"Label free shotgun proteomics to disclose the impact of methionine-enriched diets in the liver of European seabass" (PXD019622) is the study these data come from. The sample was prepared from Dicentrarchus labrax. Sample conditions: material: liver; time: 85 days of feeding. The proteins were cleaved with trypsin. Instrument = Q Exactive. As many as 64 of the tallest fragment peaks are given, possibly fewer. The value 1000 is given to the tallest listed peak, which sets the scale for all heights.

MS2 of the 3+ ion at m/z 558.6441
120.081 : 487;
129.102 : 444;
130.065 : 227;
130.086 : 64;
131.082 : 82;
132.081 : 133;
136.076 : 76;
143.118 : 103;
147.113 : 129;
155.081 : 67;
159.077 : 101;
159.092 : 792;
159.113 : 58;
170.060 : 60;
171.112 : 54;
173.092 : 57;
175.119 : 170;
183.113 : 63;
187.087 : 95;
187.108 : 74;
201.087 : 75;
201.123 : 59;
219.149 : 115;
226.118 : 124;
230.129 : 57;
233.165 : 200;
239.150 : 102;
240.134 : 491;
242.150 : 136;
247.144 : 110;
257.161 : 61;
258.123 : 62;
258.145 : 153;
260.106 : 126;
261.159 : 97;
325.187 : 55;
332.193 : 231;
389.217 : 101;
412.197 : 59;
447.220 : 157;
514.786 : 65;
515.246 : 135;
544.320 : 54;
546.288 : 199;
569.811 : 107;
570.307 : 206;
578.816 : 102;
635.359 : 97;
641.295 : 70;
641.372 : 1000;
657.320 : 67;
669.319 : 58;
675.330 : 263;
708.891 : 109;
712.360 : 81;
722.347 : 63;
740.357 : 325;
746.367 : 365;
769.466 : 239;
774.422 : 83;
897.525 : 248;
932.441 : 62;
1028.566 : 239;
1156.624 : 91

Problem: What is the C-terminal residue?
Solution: Arginine, i.e. R.

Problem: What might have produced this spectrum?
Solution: ASVFIQMQKPNAAIR
Confidence: 99%
Not ruled out: none

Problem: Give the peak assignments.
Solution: y(6) = 641.37 | b(3)-H2O = 240.13 | imm. F = 120.08 | y(8) = 897.53 | y(7) = 769.47 | y(9) = 1028.57 | y(10)-NH3 2+ = 570.31 | y(1) = 175.12 | b(3) = 258.15 | y(12) 2+ = 708.89 | y(10) 2+ = 578.82 | internal FIQ = 389.22 | b(2) = 159.08 | y(11) 2+ = 635.36 | y(10) = 1156.62 | a(2) = 131.08 | y(9) 2+ = 514.79 | y(5) = 544.32

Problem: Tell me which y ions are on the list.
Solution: y1, y5, y6, y7, y8, y9, y10, y11 and y12.

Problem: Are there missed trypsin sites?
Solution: The peptide contains none.

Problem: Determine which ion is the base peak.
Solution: m/z 641.372 is y(6): the last 6 residues (PNAAIR), charge 1+.